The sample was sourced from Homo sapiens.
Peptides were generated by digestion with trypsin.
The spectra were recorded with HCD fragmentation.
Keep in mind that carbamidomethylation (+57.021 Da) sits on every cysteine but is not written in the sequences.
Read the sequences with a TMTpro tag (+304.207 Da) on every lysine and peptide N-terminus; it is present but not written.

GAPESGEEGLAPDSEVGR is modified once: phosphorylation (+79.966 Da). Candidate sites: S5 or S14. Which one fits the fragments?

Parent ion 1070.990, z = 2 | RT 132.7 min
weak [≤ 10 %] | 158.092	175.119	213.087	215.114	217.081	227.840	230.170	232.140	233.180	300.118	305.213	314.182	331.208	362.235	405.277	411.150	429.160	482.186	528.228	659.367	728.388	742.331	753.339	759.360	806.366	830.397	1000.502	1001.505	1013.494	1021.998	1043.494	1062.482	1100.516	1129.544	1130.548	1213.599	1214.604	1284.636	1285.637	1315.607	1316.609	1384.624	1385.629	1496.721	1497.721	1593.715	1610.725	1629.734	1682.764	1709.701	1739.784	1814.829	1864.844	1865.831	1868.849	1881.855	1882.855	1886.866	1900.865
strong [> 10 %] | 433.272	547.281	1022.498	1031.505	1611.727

The signal assigned to y5 at 547.281, y7 at 759.360 and y10 at 1000.502 is compatible with S5 and not with S14. The modified site is S5, giving GAPES[Phospho]GEEGLAPDSEVGR.

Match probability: 99%
Peak identities: 547.281 (y5); 433.272 (b2); 759.360 (y7); 362.235 (b1); 175.119 (y1); 331.208 (y3); 1001.505 (y10 isotope); 1316.609 (y13 isotope); 1021.998 (precursor-H3PO4^2); 405.277 (a2); 1000.502 (y10); 830.397 (y8); 728.388 (b5-H3PO4); 1315.607 (y13); 1285.637 (b11-H3PO4 isotope); 1610.725 (y16-H3PO4); 232.140 (y2); 429.160 (int PDSE); 1062.482 (precursor-NH3^2); 659.367 (b4); 1214.604 (b10-H3PO4 isotope); 305.213 (cleaved tag); 1284.636 (b11-H3PO4); 158.092 (y1-NH3); 1213.599 (b10-H3PO4); 300.118 (int PDS); 1129.544 (y11); 215.114 (y2-NH3); 1100.516 (b9-H3PO4); 1384.624 (y14-H3PO4); 314.182 (y3-NH3); 742.331 (y7-NH3); 1043.494 (b8-H3PO4); 528.228 (int PDSEV); 1496.721 (b13-H3PO4)